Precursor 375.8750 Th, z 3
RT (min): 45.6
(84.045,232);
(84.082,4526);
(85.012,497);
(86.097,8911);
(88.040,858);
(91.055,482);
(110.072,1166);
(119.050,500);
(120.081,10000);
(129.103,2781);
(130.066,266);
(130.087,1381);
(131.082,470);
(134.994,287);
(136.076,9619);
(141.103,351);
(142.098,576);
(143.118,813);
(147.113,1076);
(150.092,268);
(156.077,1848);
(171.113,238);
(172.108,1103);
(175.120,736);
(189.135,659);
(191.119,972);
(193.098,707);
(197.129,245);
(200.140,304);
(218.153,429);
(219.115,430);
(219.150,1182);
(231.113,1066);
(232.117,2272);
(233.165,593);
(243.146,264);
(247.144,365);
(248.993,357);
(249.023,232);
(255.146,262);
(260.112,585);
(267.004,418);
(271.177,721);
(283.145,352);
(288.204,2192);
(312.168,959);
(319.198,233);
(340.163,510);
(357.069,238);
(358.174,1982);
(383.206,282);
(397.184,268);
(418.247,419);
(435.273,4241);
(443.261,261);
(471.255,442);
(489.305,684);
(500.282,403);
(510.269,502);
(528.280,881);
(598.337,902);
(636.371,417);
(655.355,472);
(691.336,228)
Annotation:
immonium K-NH3 84.082
immonium L/I 86.097
immonium D 88.040
immonium F 120.081
immonium Y 136.076
int(LG-CO) 143.118
int(LG) 171.113
y1-NH3 172.108
y1 189.135
int(FV-CO) 219.150
b3 243.146
int(FV) 247.144
y2-NH3 271.177
y2 288.204
b4-H2O 340.163
b4 358.174
y3-NH3 418.247
y3 435.273
a5 443.261
b5 471.255
a6 500.282
b6-H2O 510.269
b6 528.280
y4 598.337
y5 655.355
b7 691.336
Candidate peptides:
1. KGGDLGYFVR[Methyl] (prob. 0.90)
PTMs: methylation on R10 | Molecular formula: C52H80N14O14 | Theoretical neutral mass: 1124.5978 Da | Precursor error: +4.7 ppm | Share of listed intensity explained: 68% | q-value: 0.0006 | Residues the ladder does not order: K1-G3

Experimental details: Species in the dataset: Candidatus Kuenenia stuttgartensis and Candidatus Brocadia sapporoensis. Sample conditions: material: enrichment culture biomass. The protease used was trypsin. Instrument: Q Exactive, HCD.